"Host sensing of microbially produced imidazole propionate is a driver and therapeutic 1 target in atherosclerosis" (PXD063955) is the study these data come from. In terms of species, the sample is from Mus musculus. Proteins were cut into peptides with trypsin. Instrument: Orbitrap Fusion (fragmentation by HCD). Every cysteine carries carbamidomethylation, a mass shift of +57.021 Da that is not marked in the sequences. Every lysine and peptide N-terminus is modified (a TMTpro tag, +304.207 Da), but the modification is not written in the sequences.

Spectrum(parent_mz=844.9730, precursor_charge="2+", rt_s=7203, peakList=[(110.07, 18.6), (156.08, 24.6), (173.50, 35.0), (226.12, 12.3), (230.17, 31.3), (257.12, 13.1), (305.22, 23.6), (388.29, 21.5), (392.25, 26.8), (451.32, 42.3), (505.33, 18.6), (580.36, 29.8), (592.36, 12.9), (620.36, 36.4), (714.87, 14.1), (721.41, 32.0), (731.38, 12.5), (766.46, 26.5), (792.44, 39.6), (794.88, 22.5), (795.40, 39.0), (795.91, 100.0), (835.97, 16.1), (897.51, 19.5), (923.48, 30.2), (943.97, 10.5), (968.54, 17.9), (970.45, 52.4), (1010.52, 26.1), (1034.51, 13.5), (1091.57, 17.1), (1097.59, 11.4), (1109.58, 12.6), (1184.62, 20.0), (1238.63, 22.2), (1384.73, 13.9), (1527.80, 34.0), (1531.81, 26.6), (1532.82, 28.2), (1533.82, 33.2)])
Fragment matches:
mz,ion
451.32,y1
580.36,y2
766.46,y4
897.51,y5
968.54,y6
1097.59,y7
1184.62,y8
392.25,b1
505.33,b2
592.36,b3
721.41,b4
792.44,b5
923.48,b6
1010.52,b7
1109.58,b8
1238.63,b9
1091.57,b8-H2O
835.97,prec-H2O²⁺
305.22,cleaved tag
Potential peptides:
- SLSEAMSVEK (0.99)
Theoretical neutral mass: 1687.9312 Da
Mass error: +0.2 ppm
Matched intensity: 43%
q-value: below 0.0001
Source protein: Parafibromin (Cdc73, Q8JZM7)
Protein positions: 172-181
Organism: Mus musculus